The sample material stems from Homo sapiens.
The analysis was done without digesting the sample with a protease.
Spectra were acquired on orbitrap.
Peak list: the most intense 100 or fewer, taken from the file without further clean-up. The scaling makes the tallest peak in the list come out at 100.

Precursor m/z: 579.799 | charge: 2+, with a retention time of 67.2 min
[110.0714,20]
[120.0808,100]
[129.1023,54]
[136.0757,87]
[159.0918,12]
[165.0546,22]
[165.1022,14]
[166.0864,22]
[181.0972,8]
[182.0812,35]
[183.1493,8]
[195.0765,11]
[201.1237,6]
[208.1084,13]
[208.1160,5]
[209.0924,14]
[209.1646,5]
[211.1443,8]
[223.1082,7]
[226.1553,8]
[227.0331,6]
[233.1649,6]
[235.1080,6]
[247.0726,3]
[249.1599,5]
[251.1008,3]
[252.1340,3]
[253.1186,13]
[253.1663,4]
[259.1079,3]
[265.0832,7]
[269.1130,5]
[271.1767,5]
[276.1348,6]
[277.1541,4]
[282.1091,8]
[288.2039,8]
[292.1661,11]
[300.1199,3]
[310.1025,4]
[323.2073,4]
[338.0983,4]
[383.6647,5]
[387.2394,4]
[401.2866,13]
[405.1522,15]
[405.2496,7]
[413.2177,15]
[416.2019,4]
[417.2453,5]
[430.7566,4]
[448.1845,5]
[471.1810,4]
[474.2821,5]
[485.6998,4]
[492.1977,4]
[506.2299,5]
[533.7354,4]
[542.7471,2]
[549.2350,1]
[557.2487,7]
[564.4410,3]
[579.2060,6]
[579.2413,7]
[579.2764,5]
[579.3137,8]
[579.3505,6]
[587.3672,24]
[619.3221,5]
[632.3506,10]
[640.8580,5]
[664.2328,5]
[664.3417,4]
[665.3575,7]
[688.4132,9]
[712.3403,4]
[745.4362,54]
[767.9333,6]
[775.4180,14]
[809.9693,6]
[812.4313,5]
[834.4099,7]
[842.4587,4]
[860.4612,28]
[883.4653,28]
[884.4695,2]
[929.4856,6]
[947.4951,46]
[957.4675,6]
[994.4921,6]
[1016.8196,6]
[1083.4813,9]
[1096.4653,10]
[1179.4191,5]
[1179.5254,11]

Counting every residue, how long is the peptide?
Peptide length = 10 residues.

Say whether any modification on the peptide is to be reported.
Nope.

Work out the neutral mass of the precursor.
The m/z less the proton mass (1.00728), all multiplied by 2, is 1157.583 Da.

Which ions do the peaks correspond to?
288.2039 (y2 +RL) | 401.2866 (y3 +L) | 587.3672 (y4 +W) | 688.4132 (y5 +T) | 745.4362 (y6 +G) | 860.4612 (y7 +D) | 947.4951 (y8 +S) | 471.1810 (b5) | 271.1767 (y2-NH3) | 842.4587 (y7-H2O) | 929.4856 (y8-H2O) | 195.0765 (b2-NH3) | 282.1091 (b3-NH3) | 300.1199 (int(PSD)) | 159.0918 (immonium W)

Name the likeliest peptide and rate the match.
  NPSDGTWLRL, 99%

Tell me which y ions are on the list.
y2, y3, y4, y5, y6, y7 and y8.

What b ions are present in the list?
b5.